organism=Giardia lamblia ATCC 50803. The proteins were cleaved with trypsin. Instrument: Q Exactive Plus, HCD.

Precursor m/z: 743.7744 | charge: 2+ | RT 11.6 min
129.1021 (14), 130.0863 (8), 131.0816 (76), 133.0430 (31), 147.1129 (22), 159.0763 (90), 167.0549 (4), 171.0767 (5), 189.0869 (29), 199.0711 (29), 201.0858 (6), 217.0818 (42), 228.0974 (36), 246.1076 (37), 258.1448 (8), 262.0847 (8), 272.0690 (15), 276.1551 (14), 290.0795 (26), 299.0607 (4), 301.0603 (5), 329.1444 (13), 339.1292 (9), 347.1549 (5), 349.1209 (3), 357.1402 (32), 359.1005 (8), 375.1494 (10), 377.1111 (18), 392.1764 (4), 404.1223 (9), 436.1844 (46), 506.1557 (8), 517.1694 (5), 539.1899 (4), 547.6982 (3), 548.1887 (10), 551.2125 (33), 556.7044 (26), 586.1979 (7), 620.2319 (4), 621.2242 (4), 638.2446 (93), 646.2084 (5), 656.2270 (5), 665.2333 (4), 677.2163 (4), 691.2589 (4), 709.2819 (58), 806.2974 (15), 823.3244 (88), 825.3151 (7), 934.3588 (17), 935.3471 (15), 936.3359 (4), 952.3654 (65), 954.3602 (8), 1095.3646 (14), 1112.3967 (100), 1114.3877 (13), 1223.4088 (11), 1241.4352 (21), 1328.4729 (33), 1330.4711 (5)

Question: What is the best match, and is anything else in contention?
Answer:
- SASEC[+57.0215]ENASDC[+57.0215]EK, probability 0.99

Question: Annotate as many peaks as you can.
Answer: 1112.3967 is y9 | 638.2446 is y5 | 159.0763 is b2 | 823.3244 is y7 | 131.0816 is a2 | 952.3654 is y8 | 709.2819 is y6 | 436.1844 is y3 | 217.0818 is int SE | 246.1076 is b3 | 228.0974 is b3-H2O | 1328.4729 is y11 | 551.2125 is y4 | 357.1402 is b4-H2O | 133.0430 is imm(C(cam)) | 189.0869 is int SE-CO | 199.0711 is int SE-H2O | 556.7044 is y9 2+ | 290.0795 is int EC[+57.0215] | 147.1129 is y1 | 1241.4352 is y10 | 377.1111 is int SEC[+57.0215] | 934.3588 is y8-H2O | 806.2974 is y7-NH3 | 272.0690 is int EC[+57.0215]-H2O | 935.3471 is y8-NH3 | 129.1021 is y1-H2O | 1095.3646 is y9-NH3 | 276.1551 is y2 | 548.1887 is y9-NH3 2+ | 375.1494 is b4 | 404.1223 is int C[+57.0215]EN | 506.1557 is int SEC[+57.0215]E | 359.1005 is int SEC[+57.0215]-H2O | 258.1448 is y2-H2O | 262.0847 is int EC[+57.0215]-CO | 130.0863 is y1-NH3 | 656.2270 is y11-NH3 2+ | 517.1694 is b5-H2O | 347.1549 is a4 | 646.2084 is b6-H2O | 621.2242 is y10 2+ | 620.2319 is y5-H2O | 936.3359 is b9 | 547.6982 is y9-H2O 2+

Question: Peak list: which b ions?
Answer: b2, b3, b4 and b9.